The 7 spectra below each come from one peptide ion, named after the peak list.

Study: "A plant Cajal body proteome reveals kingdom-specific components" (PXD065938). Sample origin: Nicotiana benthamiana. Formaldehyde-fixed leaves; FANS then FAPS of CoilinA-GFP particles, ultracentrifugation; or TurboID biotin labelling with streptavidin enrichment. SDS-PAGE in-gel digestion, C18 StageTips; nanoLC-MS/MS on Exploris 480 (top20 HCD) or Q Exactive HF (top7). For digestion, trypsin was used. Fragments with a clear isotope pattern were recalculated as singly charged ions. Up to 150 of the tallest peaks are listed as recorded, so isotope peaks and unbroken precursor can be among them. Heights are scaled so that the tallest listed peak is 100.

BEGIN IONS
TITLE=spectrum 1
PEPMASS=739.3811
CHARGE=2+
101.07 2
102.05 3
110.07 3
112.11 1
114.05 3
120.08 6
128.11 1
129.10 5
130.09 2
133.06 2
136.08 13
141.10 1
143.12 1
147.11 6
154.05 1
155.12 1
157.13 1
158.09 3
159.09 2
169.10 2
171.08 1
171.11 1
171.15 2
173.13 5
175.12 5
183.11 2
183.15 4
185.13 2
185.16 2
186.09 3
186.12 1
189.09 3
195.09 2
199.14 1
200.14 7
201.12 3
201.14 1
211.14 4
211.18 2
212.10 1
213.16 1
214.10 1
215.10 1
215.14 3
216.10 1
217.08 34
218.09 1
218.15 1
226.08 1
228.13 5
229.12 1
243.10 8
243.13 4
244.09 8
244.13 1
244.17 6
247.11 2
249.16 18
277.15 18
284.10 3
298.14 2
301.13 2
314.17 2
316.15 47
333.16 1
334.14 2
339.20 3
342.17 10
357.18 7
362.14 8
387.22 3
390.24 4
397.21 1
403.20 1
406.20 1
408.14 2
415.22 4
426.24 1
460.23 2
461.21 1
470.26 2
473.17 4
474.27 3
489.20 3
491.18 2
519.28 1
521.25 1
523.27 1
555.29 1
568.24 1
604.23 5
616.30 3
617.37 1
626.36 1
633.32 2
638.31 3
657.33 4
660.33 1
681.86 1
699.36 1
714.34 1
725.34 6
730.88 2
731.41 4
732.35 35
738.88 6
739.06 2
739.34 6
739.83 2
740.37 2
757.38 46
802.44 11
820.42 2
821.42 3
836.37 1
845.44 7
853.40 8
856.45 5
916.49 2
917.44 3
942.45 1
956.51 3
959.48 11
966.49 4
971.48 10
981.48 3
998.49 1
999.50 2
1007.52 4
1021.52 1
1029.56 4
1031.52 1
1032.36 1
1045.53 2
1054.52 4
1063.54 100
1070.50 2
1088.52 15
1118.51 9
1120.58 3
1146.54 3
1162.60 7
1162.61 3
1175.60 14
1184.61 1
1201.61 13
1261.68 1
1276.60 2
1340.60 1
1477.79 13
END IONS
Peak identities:
y1	147.11
y5	521.25
y7	732.35
y8	845.44
y9	959.48
y10	1088.52
y11	1201.61
b2	277.15
b3	390.24
b4	519.28
b5	633.32
y1-18	129.10
y1-17	130.09
y7-18	714.34
y9-17	942.45
y10-18	1070.50
b5-17	616.30
a2	249.16
internal LEN	357.18
internal YLE	406.20
internal LENL	470.26
imm. E	102.05
imm. Y	136.08
ID: LYLENLPNSASEK
Confidence in the match: strong, 95%
Formula: C65H104N16O23
Intensity explained: 22%
Measured neutral mass: 1476.748 Da
Likely interfering peptide: SEVVPIQSFSQEK, 2+, precursor 739.38. Ions: b2 217.08, b3 316.15, b4 415.22, y5 638.31, y6 725.34, y7 853.40, y8 966.49, y9 1063.54, y10 1162.61, y11 1261.68

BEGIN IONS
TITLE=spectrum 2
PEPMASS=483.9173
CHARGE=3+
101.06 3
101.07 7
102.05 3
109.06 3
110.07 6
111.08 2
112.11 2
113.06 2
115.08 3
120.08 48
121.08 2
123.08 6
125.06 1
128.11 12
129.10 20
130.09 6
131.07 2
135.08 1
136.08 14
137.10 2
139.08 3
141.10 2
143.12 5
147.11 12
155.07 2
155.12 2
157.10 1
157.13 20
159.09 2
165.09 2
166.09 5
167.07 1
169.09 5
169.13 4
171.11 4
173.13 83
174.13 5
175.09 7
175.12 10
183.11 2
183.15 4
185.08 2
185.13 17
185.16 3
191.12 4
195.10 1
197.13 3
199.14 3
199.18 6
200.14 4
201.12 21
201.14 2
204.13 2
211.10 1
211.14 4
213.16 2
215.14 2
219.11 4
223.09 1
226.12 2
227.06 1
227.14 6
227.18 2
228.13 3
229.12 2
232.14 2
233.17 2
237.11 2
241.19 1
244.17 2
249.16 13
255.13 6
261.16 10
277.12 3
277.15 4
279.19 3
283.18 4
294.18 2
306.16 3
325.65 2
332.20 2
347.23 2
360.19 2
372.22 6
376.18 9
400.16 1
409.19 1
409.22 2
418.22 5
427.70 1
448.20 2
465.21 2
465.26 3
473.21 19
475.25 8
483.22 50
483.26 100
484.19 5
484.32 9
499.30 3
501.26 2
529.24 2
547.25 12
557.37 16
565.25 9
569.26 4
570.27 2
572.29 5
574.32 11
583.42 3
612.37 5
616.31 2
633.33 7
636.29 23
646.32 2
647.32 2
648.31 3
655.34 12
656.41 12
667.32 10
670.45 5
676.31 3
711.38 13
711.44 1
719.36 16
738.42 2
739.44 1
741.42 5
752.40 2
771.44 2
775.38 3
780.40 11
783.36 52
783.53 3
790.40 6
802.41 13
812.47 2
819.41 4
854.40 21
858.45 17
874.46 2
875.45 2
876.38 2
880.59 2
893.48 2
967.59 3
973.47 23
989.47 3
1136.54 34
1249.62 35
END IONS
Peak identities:
y1	147.11
y2	204.13
y3	261.16
y4	376.18
y5	475.25
y6	574.32
y7	711.38
y8	858.45
y9	973.47
y10	1136.54
y11	1249.62
b2	201.12
y1-18	129.10
y1-17	130.09
y11-18(2+)	616.31
b2-18	183.11
a2	173.13
internal DFH	400.16
imm. H	110.07
imm. F	120.08
imm. Y	136.08
imm. F 13C	121.08
a2 13C	174.13
ID: TVLYDFHVVN(deam)GGK
Confidence in the match: very strong, 99%
Formula: C67H100N16O20
Intensity explained: 33%
Measured neutral mass: 1448.730 Da

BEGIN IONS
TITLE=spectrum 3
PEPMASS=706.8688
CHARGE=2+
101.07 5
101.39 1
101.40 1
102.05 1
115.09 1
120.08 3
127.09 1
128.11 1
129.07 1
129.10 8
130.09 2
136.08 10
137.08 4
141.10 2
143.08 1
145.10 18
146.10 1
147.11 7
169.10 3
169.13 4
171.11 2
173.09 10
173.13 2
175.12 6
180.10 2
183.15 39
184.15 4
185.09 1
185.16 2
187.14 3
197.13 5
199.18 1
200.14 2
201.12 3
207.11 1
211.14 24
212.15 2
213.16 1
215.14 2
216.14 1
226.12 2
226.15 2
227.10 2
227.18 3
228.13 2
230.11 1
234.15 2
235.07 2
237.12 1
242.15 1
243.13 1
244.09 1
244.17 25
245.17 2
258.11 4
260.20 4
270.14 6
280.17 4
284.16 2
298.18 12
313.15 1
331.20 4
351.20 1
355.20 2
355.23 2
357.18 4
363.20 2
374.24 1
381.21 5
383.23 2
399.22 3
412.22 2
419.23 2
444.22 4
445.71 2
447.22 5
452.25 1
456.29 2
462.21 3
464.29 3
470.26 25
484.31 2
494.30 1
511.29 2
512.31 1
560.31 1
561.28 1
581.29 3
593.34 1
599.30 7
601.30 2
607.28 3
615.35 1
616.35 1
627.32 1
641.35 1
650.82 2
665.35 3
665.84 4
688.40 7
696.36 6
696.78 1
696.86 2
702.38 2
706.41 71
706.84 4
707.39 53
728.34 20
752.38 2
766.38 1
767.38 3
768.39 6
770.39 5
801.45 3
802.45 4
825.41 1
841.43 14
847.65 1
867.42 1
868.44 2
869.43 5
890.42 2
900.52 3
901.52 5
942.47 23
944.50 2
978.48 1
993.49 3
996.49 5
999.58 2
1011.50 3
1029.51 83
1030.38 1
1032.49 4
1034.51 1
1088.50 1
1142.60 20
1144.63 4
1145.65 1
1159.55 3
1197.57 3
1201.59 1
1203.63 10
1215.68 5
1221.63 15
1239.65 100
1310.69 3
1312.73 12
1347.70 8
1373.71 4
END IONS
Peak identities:
y1	147.11
y2	244.17
y5	599.30
y6	728.34
y7	841.43
y9	1029.51
y10	1142.60
y11	1239.65
y12	1310.69
b2	173.09
b3	270.14
b4	383.23
b5	470.26
b9	942.47
y1-18	129.10
y1-17	130.09
y2-18	226.15
y3-18	355.20
y5-18	581.29
y9-18	1011.50
y11-18	1221.63
b5-18	452.25
a2	145.10
a3	242.15
a4	355.23
internal AP-28	141.10
internal AP	169.10
internal LS-28	173.13
internal PL-28	183.15
internal TI-28	187.14
internal TI-18	197.13
internal LS	201.12
internal PL	211.14
internal TI	215.14
internal EP	227.10
internal IE	243.13
internal PLS-18	280.17
internal PLS	298.18
internal PLST	399.22
internal PLSTI	512.31
internal PLSTIE	641.35
imm. E	102.05
a2 13C	146.10
internal PL-28 13C	184.15
internal PL 13C	212.15
y2 13C	245.17
ID: TAPLSTIEEPEPK selected as M+1
Confidence in the match: very strong, 99%
Formula: C62H102N14O23
Intensity explained: 57%
Measured neutral mass: 1411.723 Da (M+1 peak)

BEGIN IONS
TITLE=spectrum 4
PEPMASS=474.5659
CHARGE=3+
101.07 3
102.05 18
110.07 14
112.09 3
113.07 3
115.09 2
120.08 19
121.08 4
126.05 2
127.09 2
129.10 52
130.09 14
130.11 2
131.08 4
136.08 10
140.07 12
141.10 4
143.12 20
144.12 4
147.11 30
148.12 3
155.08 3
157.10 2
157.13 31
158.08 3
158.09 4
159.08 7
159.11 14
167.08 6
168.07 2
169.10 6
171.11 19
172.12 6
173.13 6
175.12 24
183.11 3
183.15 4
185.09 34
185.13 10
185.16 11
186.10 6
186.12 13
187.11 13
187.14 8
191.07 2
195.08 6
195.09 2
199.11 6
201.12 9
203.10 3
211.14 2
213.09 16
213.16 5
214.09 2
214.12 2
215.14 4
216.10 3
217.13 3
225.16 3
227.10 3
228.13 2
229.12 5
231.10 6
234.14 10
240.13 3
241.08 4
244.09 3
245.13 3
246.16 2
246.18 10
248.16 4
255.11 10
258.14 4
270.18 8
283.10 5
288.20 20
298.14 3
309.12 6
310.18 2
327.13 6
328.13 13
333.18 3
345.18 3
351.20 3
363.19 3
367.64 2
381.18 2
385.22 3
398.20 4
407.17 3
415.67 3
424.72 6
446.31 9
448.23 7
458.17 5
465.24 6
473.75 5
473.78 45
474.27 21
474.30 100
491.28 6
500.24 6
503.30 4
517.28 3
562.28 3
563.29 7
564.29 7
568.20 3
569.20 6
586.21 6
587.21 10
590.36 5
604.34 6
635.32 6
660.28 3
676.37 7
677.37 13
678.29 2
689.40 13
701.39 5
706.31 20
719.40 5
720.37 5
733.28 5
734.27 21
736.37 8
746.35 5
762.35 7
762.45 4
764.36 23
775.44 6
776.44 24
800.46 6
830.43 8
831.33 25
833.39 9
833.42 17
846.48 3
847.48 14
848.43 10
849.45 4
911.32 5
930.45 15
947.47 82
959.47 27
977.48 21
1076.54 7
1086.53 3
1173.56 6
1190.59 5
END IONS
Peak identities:
y1	147.11
y2	234.14
y3	363.19
y4	491.28
y5	590.36
y6	719.40
y7	848.43
y7(2+)	424.72
y8	977.48
y9	1076.54
y10	1190.59
b2	231.10
b7	831.33
y1-18	129.10
y1-17	130.09
y3-18	345.18
y6-18	701.39
y6-18(2+)	351.20
y7-18	830.43
y8-18	959.47
y10-17	1173.56
b2-18	213.09
b3-18	327.13
a1	102.05
a2	203.10
y1-18 13C	130.11
y1 13C	148.12
b2-18 13C	214.09
ID: ETNVEEEVKESK selected as M+1
Confidence in the match: very strong, 99%
Formula: C58H97N15O26
Intensity explained: 22%
Protein: DNA ligase 1 (LOC107776760, A0A1S3YJN0)
Measured neutral mass: 1420.676 Da (M+1 peak)

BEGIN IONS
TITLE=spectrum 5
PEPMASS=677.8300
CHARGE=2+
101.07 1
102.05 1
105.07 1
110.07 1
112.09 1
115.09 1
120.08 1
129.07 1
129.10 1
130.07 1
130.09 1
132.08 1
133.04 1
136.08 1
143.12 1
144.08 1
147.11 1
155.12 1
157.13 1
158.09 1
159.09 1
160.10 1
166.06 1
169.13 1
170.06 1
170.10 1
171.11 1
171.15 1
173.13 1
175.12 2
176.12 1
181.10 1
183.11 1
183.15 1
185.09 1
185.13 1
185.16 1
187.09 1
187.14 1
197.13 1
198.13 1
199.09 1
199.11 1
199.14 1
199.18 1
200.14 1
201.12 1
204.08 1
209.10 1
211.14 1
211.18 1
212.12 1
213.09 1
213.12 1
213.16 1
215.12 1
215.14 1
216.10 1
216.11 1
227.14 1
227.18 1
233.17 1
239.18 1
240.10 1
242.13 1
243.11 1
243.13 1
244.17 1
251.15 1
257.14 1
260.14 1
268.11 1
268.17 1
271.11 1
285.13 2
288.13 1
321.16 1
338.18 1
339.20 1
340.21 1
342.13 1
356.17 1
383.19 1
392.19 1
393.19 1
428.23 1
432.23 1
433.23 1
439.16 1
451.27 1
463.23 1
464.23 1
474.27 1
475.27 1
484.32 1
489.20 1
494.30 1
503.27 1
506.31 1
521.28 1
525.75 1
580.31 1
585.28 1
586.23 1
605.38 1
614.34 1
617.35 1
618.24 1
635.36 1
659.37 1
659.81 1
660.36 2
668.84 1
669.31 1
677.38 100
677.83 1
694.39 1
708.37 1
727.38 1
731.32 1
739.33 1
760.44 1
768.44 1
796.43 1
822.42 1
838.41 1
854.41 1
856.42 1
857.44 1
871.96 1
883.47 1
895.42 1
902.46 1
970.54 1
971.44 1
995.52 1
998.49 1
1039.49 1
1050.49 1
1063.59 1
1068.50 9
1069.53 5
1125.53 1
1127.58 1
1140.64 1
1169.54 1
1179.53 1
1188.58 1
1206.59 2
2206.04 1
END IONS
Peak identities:
y1	175.12
y4	506.31
y5	605.38
y6	768.44
y7	883.47
y8	998.49
y9	1069.53
y10	1206.59
b2	285.13
b3	356.17
b5	586.23
y1-17	158.09
y7-18(2+)	433.23
y10-18	1188.58
a2	257.14
internal HADD	439.16
imm. H	110.07
imm. R-17	112.09
imm. F	120.08
imm. Y	136.08
y1 13C	176.12
ID: FHADDYVAFLR selected as M+1
Confidence in the match: strong, 90%
Formula: C64H88N16O17
Intensity explained: 12%
Measured neutral mass: 1353.645 Da (M+1 peak)

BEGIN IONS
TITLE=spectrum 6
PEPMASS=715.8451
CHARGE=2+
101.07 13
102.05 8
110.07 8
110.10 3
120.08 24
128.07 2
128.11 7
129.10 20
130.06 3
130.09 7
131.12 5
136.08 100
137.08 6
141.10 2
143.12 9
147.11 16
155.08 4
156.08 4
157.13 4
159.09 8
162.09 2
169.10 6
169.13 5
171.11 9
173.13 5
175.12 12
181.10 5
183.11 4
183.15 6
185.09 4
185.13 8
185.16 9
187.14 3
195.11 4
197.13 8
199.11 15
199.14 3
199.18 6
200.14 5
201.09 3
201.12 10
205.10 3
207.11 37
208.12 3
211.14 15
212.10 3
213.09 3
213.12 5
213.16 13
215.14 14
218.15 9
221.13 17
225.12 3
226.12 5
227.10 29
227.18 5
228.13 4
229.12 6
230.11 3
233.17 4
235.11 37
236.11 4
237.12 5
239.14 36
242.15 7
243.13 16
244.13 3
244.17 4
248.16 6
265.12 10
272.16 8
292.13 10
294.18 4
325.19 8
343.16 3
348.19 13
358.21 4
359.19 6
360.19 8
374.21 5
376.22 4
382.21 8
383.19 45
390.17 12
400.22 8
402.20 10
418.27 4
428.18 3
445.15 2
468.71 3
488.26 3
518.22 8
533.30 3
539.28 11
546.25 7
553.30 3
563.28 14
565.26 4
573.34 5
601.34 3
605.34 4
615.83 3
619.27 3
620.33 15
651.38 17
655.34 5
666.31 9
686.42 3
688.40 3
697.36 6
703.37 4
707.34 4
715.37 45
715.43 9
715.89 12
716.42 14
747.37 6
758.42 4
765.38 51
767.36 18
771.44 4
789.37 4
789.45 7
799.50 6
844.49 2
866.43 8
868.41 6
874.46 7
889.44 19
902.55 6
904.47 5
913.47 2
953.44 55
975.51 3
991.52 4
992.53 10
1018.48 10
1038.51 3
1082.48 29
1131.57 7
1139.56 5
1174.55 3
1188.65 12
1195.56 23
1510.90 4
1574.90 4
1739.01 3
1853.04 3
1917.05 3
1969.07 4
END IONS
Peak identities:
y1	147.11
y2	218.15
y4	418.27
y5	533.30
y6	620.33
y7	767.36
y8	953.44
y9	1082.48
y10	1195.56
b2	235.11
b3	348.19
y1-18	129.10
y1-17	130.09
y2-18	200.14
y2-17	201.12
y7-64	703.37
y8-64	889.44
y8-17(2+)	468.71
y9-64	1018.48
y10-64	1131.57
a2	207.11
internal SIA	272.16
imm. E	102.05
imm. F	120.08
imm. W	159.09
a2 13C	208.12
b2 13C	236.11
ID: SFLEWM(ox)SDSIAK selected as M+1
Confidence in the match: strong, 90%
Formula: C64H96N14O21S
Intensity explained: 28%
Measured neutral mass: 1429.676 Da (M+1 peak)

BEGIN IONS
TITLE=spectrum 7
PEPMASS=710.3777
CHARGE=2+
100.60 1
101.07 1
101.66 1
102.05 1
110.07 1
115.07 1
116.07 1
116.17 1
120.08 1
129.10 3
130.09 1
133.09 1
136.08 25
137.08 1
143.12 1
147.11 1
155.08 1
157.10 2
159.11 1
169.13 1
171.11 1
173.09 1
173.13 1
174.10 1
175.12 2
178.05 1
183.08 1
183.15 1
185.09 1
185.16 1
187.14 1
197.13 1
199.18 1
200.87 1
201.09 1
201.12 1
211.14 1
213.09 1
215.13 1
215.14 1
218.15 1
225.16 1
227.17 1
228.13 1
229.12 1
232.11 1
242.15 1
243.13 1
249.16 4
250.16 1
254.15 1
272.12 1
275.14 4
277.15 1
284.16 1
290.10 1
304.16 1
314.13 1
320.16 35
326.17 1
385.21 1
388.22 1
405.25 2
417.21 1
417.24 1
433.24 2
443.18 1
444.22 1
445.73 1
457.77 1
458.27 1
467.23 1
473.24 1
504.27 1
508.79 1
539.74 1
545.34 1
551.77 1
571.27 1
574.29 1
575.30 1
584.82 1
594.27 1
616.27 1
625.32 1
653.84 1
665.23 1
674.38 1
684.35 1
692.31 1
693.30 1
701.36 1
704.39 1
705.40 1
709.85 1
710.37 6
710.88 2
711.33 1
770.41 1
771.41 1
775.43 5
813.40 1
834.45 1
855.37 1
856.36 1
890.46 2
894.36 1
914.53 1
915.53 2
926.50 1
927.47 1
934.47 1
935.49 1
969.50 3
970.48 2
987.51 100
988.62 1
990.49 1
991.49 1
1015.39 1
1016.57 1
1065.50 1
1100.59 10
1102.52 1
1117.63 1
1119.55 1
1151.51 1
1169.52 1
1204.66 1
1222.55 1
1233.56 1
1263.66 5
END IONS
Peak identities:
y1	175.12
y2	304.16
y3	417.24
y4	545.34
y5	674.38
y6	775.43
y6(2+)	388.22
y7	890.46
y7(2+)	445.73
y8	987.51
y9	1100.59
y10	1263.66
b2	157.10
b3	320.16
b4	433.24
y8-18	969.50
y8-17	970.48
a2	129.10
a4	405.25
internal IP-28	183.15
internal PD-28	185.09
internal IP	211.14
internal PD	213.09
internal LE-28	215.14
internal LE	243.13
internal YI-28	249.16
internal YI	277.15
internal PDT	314.13
internal IPD	326.17
internal PDTE	443.18
internal PDTEK	571.27
internal PDTEKL	684.35
imm. E	102.05
imm. Y	136.08
imm. Y 13C	137.08
internal YI-28 13C	250.16
ID: GVYIPDTEKLER
Confidence in the match: very strong, 99%
Formula: C63H102N16O21
Intensity explained: 84%
Measured neutral mass: 1418.741 Da
Cleavage: one end was not made by the enzyme